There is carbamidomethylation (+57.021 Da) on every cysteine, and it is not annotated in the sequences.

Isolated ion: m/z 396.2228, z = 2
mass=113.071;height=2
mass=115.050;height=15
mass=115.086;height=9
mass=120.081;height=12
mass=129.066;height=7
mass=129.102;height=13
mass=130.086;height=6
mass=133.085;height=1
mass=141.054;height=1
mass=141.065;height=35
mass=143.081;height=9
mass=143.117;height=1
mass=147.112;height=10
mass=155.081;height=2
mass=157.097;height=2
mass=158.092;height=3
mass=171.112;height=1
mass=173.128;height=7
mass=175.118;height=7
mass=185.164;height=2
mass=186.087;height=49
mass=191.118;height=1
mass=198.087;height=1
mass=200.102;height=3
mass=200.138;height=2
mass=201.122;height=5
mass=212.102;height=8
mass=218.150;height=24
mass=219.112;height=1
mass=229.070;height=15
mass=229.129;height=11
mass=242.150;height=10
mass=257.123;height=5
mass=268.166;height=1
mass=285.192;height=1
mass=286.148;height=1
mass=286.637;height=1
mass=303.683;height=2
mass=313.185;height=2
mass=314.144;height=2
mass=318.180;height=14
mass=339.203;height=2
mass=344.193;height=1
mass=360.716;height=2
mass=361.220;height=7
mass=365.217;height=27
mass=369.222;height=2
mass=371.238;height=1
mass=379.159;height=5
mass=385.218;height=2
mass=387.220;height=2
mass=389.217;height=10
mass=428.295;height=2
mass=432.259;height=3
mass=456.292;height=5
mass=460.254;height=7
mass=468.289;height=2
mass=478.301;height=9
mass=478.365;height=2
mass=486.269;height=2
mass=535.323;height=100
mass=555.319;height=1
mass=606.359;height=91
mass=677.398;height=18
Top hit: GGAAGLFAK - firm
PTMs: none; Formula: C36H58N10O10; Calculated monoisotopic mass: 790.4337 Da; Precursor mass error: -3.4 ppm; Explained intensity: 79%; Backbone bonds with an ion: 7 of 8; Order not shown by the fragments: none
Peaks accounted for:
147.112: y1
218.150: y2
365.217: y3
478.301: y4
535.323: y5
268.166: y5²⁺
606.359: y6
303.683: y6²⁺
677.398: y7
339.203: y7²⁺
115.050: b2
186.087: b3
257.123: b4
314.144: b5
129.102: y1-H2O
130.086: y1-NH3
200.138: y2-H2O
201.122: y2-NH3
158.092: a3
229.129: a4
286.148: a5
387.220: parent-H2O²⁺
115.086: int. AA-CO
129.066: int. GA
143.081: int. AA
143.117: int. GL-CO
171.112: int. GL
191.118: int. FA-CO
200.102: int. GAA
219.112: int. FA
242.150: int. AGL
313.185: int. AAGL
318.180: int. GLF
389.217: int. AGLF
120.081: imm(F)

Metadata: Sample source (organism): Homo sapiens. Frag. method: HCD.